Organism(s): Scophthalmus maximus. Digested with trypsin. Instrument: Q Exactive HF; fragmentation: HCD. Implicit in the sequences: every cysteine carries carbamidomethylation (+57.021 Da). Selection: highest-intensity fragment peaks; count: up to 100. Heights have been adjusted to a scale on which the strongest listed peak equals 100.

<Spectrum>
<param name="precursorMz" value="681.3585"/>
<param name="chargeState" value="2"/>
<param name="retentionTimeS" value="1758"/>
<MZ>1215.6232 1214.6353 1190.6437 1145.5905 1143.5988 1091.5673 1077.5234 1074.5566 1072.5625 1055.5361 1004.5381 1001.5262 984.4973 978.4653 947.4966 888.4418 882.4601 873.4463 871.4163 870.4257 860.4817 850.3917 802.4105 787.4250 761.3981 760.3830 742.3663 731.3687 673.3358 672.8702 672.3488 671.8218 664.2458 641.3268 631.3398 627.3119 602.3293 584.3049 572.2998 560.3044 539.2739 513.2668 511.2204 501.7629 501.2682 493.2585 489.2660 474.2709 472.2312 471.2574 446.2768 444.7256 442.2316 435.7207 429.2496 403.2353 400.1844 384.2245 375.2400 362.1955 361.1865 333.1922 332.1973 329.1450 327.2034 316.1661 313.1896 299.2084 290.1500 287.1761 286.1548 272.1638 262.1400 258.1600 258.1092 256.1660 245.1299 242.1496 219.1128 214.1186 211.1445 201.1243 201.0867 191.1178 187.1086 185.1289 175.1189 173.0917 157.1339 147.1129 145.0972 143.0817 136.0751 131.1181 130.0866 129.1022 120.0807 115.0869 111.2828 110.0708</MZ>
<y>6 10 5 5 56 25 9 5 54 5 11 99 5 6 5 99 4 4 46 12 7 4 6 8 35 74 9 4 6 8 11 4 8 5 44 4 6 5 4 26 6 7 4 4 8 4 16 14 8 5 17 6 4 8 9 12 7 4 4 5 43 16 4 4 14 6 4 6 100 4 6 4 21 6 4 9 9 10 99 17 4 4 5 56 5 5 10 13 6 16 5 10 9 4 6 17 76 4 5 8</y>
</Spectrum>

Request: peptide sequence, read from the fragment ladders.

Given a precursor m/z of 681.3585 and a charge of 2+, the neutral mass equals 1360.702 Da.

y ladder, read from the C-terminal end, beginning with water plus a proton (19.018):
y1 147.1129: +128.0951 = K
y2 262.1400: +115.0271 = D
y4 489.2660: +227.1260 = a gap (could be A + R, or L/I + N, or Q + V, in either order)
y5 560.3044: +71.0384 = A
y6 631.3398: +71.0354 = A
y7 760.3830: +129.0432 = E
y8 888.4418: +128.0588 = Q
y9 1001.5262: +113.0844 = L/I
y10 1072.5625: +71.0363 = A
y11 1143.5988: +71.0363 = A
y12 1214.6353: +71.0365 = A
Delta (MH+ - last y): 147.07 = F

Reading the b ions from the N-terminus, with a proton (1.007) as the start:
b2 219.1128: +218.1055 = a gap (could be A + F, in either order)
b3 290.1500: +71.0372 = A
b4 361.1865: +71.0365 = A
b5 474.2709: +113.0844 = L/I
b6 602.3293: +128.0584 = Q
b7 731.3687: +129.0394 = E
b8 802.4105: +71.0418 = A
b9 873.4463: +71.0358 = A

Combined: FAAALQEAA<gap 227.1260>DK. These steps give only the mass of each gap. Mass does not tell L from I, so L stands for either.

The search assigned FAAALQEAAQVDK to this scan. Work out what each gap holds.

QV accounts for the 227.1260 gap (calc. 227.127).
Calculated mass 1360.699 Da; observed 1360.702 Da.

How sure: 0.99
Fragment ions: [(290.1500, "b3+"), (888.4418, "y8+"), (1001.5262, "y9+"), (219.1128, "b2+"), (120.0807, "imm(F)"), (760.3830, "y7+"), (1143.5988, "y11+"), (191.1178, "a2+"), (1072.5625, "y10+"), (871.4163, "y8-NH3+"), (631.3398, "y6+"), (361.1865, "b4+"), (560.3044, "y5+"), (262.1400, "y2+"), (214.1186, "int. AAA"), (129.1022, "y1-H2O+"), (446.2768, "a5+"), (489.2660, "y4+"), (333.1922, "a4+"), (147.1129, "y1+"), (327.2034, "int. AAAL"), (474.2709, "b5+"), (173.0917, "int. EA-CO"), (870.4257, "y8-H2O+"), (672.3488, "precursor-H2O++"), (1214.6353, "y12+"), (242.1496, "int. LQ"), (143.0817, "int. AA"), (742.3663, "y7-H2O+"), (256.1660, "int. AAL"), (435.7207, "y8-H2O++"), (501.2682, "y9++"), (400.1844, "int. QEAA"), (157.1339, "int. AL-CO"), (444.7256, "y8++"), (802.4105, "b8+"), (130.0866, "y1-NH3+"), (602.3293, "b6+"), (185.1289, "int. AL"), (201.0867, "int. EA"), (1055.5361, "y10-NH3+"), (471.2574, "y4-H2O+"), (115.0869, "int. AA-CO"), (731.3687, "b7+"), (258.1092, "int. QE"), (313.1896, "int. ALQ"), (384.2245, "int. AALQ"), (572.2998, "y11++"), (442.2316, "int. ALQE"), (329.1450, "int. QEA"), (873.4463, "b9+")]